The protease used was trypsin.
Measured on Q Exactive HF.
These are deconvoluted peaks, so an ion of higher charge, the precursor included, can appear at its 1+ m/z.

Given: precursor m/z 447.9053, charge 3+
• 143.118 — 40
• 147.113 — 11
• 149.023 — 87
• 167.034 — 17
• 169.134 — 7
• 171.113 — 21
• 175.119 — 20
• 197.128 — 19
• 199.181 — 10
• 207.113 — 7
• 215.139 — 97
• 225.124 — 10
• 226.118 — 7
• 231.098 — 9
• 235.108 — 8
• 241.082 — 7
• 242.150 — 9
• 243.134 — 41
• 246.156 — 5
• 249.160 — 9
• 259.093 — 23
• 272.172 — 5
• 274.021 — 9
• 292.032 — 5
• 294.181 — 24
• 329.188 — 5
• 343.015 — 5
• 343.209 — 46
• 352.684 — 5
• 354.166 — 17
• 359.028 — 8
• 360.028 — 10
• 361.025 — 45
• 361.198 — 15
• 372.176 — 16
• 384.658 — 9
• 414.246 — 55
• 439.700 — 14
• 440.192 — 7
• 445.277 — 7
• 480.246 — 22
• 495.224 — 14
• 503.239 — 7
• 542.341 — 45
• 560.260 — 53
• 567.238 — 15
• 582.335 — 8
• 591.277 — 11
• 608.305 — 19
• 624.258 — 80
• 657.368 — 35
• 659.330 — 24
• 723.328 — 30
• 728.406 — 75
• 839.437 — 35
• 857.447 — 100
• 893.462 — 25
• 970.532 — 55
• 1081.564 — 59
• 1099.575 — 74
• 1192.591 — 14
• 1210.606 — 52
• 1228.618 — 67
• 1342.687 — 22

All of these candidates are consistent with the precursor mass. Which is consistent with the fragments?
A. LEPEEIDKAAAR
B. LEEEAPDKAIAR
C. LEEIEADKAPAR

C, i.e. LEEIEADKAPAR.

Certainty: confident
Explained peaks:
175.119 → y1
246.156 → y2
343.209 → y3
414.246 → y4
542.341 → y5
657.368 → y6
329.188 → y6^2
728.406 → y7
857.447 → y8
970.532 → y9
1099.575 → y10
1228.618 → y11
243.134 → b2
372.176 → b3
839.437 → y8-18
1081.564 → y10-18
1210.606 → y11-18
225.124 → b2-18
354.166 → b3-18
215.139 → a2
231.098 → internal-EE-28
241.082 → internal-EE-18
259.093 → internal-EE